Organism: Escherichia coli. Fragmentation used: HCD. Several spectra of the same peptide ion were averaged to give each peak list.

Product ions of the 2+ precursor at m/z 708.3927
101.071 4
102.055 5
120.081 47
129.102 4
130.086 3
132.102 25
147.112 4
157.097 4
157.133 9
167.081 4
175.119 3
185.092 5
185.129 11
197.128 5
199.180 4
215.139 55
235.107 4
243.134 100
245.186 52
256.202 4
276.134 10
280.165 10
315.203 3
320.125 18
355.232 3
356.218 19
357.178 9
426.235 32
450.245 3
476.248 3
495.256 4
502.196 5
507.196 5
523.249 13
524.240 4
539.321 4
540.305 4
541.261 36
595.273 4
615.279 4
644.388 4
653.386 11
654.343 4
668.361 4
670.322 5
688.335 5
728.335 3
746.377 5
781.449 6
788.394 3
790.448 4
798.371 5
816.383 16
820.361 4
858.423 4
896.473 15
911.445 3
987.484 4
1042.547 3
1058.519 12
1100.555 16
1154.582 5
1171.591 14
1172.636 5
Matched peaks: 132.10 (y(1)), 245.19 (y(2)), 243.13 (b(2)), 356.22 (b(3)), 540.31 (b(5)), 653.39 (b(6)), 781.45 (b(7)), 896.47 (b(8)), 1100.56 (b(10)), 1171.59 (b(11)), 355.23 (y(4)-H2O), 746.38 (y(7)-NH3), 1042.55 (y(10)-H2O), 1154.58 (b(11)-NH3), 215.14 (a(2)), 157.10 (internal-PS-CO), 157.13 (internal-AL-CO), 167.08 (internal-PS-H2O), 185.09 (internal-PS), 185.13 (internal-AL), 276.13 (internal-FGA), 320.13 (internal-DFG), 357.18 (internal-LQD), 426.24 (internal-PSLQ), 541.26 (internal-PSLQD), 688.34 (internal-PSLQDF), 101.07 (immonium Q), 102.06 (immonium E), 120.08 (immonium F)
Putative peptide: LELPSLQDFGALL 99%
Theoretical neutral mass: 1414.7708 Da
Bonds covered: 9 of 12
Order not fixed by the main ion series: L1-E2, P4-S5, F9-G10